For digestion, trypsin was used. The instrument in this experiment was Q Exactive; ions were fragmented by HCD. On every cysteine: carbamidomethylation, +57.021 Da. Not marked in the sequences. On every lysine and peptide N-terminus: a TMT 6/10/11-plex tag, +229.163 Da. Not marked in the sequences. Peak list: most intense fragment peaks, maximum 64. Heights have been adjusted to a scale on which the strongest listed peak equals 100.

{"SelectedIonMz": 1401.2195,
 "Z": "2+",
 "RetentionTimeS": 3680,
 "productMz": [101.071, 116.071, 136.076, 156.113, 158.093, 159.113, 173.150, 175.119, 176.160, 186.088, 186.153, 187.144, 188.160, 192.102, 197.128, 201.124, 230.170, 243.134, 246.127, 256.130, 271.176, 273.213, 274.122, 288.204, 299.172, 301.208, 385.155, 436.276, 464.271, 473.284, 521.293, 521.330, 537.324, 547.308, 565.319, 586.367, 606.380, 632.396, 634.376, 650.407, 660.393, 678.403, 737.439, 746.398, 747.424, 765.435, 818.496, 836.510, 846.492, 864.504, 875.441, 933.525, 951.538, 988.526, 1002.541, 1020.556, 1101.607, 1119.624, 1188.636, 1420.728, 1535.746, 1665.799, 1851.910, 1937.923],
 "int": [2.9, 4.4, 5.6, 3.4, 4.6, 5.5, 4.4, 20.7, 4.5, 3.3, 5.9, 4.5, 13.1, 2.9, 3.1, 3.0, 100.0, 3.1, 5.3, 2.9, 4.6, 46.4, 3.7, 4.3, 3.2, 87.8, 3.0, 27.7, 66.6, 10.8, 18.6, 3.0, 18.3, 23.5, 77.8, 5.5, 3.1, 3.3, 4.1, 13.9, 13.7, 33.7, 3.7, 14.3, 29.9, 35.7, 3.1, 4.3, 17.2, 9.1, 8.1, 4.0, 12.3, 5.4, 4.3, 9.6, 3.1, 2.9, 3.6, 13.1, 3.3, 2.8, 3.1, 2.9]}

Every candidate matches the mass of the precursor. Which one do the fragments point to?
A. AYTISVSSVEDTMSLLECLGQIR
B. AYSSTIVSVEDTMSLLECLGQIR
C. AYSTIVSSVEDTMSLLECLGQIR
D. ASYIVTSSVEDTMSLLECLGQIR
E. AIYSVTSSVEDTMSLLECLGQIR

The peptide is AYTISVSSVEDTMSLLECLGQIR (A). The b and y ion matches total 19 for A, 14 for B, 17 for C, 15 for D and 15 for E.

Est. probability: 99%
Fragment ions: 101.071 immonium Q; 136.076 immonium Y; 158.093 y1-NH3; 175.119 y1; 186.088 internal GQ; 201.124 internal IS; 230.170 cleaved tag; 243.134 internal LE; 246.127 internal CL-CO; 271.176 y2-NH3; 273.213 a1; 274.122 internal CL; 288.204 y2; 299.172 internal LGQ; 301.208 b1; 436.276 a2; 464.271 b2; 473.284 y4; 537.324 a3; 547.308 b3-H2O; 565.319 b3; 586.367 y5; 650.407 a4; 660.393 b4-H2O; 678.403 b4; 737.439 a5; 746.398 y6; 747.424 b5-H2O; 765.435 b5; 836.510 a6; 846.492 b6-H2O; 864.504 b6; 875.441 y7; 933.525 b7-H2O; 951.538 b7; 988.526 y8; 1020.556 b8-H2O; 1101.607 y9; 1119.624 b9-H2O; 1188.636 y10; 1420.728 y12; 1535.746 y13; 1937.923 y17